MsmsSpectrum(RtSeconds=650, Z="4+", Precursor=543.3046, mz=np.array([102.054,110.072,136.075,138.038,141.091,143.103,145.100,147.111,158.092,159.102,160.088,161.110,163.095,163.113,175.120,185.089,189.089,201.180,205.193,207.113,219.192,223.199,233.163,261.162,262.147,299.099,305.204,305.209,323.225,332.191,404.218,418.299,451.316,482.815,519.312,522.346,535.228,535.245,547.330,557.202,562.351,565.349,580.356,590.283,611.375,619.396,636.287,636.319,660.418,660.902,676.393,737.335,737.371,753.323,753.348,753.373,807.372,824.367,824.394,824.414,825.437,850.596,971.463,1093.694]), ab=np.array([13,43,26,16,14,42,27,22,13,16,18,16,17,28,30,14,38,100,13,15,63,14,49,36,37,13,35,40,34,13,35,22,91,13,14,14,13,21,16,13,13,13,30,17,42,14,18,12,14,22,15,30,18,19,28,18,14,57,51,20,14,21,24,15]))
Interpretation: (+304.21)-IK(+304.21)NEQVLTTGTDSR (99%)
PTMs: an iTRAQ 8-plex tag on the N-terminus and an iTRAQ 8-plex tag on K2
Theoretical neutral mass: 2169.2215 Da
Precursor mass error: -14.8 ppm
Intensity explained: 25%
Organism: Arachis hypogaea
Residues the ladder does not order: G10-T11
Fragment assignments:
  175.120 y1 +R
  262.147 y2 +S
  189.089 y3^2+ +D
  535.245 y5 +GT
  636.287 y6 +T
  737.335 y7 +T
  418.299 b1 +(+304.21)-I
  850.596 b2 +K(+304.21)
  482.815 b3^2+ +N
  1093.694 b4 +E
  547.330 b4^2+
  611.375 b5^2+ +Q
  660.902 b6^2+ +V
  158.092 y1-17
  676.393 K(+304.21)NE internal
  102.054 immonium E
  305.209 tag ion

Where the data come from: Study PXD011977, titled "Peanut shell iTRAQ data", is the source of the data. The sample originates from Arachis hypogaea. Sample details: run type: fraction series; material: shell; extract: high-pH reversed-phase peptide fraction; itraq channels: mixed treatment conditions. The digest was prepared with trypsin. Run on TripleTOF 5600.